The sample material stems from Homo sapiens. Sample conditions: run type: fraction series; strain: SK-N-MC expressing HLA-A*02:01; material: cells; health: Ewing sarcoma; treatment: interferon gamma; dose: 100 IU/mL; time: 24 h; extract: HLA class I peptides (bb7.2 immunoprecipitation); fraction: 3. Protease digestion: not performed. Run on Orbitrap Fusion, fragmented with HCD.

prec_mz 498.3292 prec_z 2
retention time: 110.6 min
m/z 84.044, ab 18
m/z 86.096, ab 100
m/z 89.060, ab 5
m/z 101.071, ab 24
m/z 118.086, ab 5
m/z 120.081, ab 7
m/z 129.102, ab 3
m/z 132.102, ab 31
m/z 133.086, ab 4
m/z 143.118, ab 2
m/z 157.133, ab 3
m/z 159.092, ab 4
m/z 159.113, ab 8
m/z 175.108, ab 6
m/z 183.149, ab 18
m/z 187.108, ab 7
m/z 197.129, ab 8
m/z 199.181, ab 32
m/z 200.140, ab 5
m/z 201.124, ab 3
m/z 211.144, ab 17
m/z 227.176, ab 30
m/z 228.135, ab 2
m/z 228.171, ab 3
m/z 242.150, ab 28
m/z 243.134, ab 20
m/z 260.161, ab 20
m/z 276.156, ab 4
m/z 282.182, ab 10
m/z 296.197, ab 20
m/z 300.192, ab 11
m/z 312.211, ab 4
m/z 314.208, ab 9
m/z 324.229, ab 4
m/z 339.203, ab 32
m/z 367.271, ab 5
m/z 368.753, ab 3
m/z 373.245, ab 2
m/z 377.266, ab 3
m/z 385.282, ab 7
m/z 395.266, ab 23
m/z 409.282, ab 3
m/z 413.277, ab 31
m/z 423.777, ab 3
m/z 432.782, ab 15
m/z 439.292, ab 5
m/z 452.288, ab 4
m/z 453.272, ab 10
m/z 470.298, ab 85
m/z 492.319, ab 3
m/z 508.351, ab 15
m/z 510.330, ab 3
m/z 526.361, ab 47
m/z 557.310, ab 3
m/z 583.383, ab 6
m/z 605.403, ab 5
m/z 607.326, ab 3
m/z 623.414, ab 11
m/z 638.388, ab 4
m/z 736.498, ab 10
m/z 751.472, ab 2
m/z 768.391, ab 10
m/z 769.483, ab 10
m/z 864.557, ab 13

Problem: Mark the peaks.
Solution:
84.04	imm. Q-NH3
86.10	imm. L/I
101.07	imm. Q
132.10	y1
159.11	int. SV-CO
183.15	int. IP-CO
187.11	int. SV
199.18	a2
201.12	int. LS
211.14	int. IP
227.18	b2
242.15	y2-H2O
243.13	y2-NH3
260.16	y2
282.18	int. LSV-H2O
296.20	b3-H2O
300.19	int. LSV
314.21	b3
324.23	int. IPL
339.20	int. PLQ
373.25	y3
385.28	a4
395.27	b4-H2O
413.28	b4
452.29	y4-H2O
453.27	y4-NH3
470.30	y4
508.35	b5-H2O
526.36	b5
583.38	y5
605.40	b6-H2O
623.41	b6
736.50	b7
751.47	y7-H2O
769.48	y7
864.56	b8

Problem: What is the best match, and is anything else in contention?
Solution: ILSVIPLQL
Match confidence: 99%
Not ruled out: none

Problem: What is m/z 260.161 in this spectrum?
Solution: m/z: 260.161 | Ion: y2 | Description: the last 2 residues (QL), charge 1+

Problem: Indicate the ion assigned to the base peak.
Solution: Ion imm. L/I is the peak at m/z 86.096: the immonium ion of leucine or isoleucine.

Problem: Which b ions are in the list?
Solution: b2, b3, b4, b5, b6, b7 and b8.

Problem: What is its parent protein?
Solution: Glutamine--fructose-6-phosphate aminotransferase [isomerizing] 1 (GFPT1, Q06210), residues 665 to 673; the same sequence is also encoded elsewhere (other genes: 1).